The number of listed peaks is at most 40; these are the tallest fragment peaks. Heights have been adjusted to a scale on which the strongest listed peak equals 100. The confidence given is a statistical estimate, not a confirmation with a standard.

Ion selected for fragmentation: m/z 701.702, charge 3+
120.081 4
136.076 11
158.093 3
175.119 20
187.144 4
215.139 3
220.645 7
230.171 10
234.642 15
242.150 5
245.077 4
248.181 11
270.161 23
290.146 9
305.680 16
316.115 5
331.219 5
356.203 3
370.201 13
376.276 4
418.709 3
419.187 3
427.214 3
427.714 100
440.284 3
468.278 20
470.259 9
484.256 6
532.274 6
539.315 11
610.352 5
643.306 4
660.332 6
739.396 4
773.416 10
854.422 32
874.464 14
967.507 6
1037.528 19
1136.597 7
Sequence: (+229.16)-THAAEDIVYTLQLEDR, 99%
Modified residues: a TMT 6/10/11-plex tag on the N-terminus
Calculated mass: 2102.0847 Da
Backbone bonds with an ion: 15 of 15
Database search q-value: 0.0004
Source protein: Fibronectin type III domain-containing protein 3B (FNDC3B, Q53EP0)
Protein's organism: Homo sapiens
Peak identities: Y immonium at 136.076 | y_1-NH3 at 158.093 | y_1 at 175.119 | int TL-CO at 187.144 | int TL at 215.139 | intact tag at 230.171 | b_2²⁺ at 234.642 | int LQ at 242.150 | int ED at 245.077 | b_3²⁺ at 270.161 | y_2 at 290.146 | b_4²⁺ at 305.680 | int AED at 316.115 | b_1 at 331.219 | b_5²⁺ at 370.201 | b_6-H2O²⁺ at 418.709 | y_3 at 419.187 | b_6²⁺ at 427.714 | a_2 at 440.284 | b_2 at 468.278 | b_7²⁺ at 484.256 | y_4 at 532.274 | b_3 at 539.315 | b_4 at 610.352 | y_5-NH3 at 643.306 | y_5 at 660.332 | b_5 at 739.396 | y_6 at 773.416 | b_6 at 854.422 | y_7 at 874.464 | b_7 at 967.507 | y_8 at 1037.528 | y_9 at 1136.597

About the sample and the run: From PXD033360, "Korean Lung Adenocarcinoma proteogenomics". The sample was taken from Homo sapiens. Experimental condition: material: lung tissue; clinical group: never-smoker lung adenocarcinoma without EGFR or ALK alteration; extract: tryptic peptides, high-pH reversed-phase fraction, global proteome; fraction: 2. The digesting enzyme was trypsin. The instrument was Q Exactive, and the fragmentation method was HCD.